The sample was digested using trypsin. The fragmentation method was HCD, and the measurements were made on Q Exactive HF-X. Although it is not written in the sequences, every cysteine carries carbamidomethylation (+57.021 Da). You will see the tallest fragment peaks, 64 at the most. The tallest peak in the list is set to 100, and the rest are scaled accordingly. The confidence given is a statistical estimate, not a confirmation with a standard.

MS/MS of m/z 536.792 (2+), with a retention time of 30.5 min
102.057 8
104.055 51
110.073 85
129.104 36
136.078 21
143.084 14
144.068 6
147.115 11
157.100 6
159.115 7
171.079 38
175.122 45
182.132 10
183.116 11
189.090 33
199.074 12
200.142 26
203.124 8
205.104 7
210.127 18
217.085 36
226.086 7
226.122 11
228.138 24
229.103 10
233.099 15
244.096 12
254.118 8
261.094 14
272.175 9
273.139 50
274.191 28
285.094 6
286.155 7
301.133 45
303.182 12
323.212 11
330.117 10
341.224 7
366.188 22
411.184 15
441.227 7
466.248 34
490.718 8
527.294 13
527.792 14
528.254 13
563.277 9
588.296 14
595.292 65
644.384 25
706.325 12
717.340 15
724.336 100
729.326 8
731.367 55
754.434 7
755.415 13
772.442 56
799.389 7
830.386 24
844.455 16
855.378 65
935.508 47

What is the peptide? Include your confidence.
- HYQGLAEVR | 90%

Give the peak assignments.
102.057 [imm. E]; 110.073 [imm. H]; 136.078 [imm. Y]; 175.122 [y1]; 273.139 [a2]; 274.191 [y2]; 301.133 [b2]; 411.184 [b3-H2O]; 644.384 [y6]; 754.434 [y7-H2O]; 755.415 [y7-NH3]; 772.442 [y7]; 799.389 [b7]; 935.508 [y8]
Probably mixed in: QVIPATGEEK, charge 2, m/z 536.30; its peaks: 147.115 [y1]; 228.138 [b2]; 341.224 [b3]; 563.277 [y5]; 731.367 [y7]; 844.455 [y8]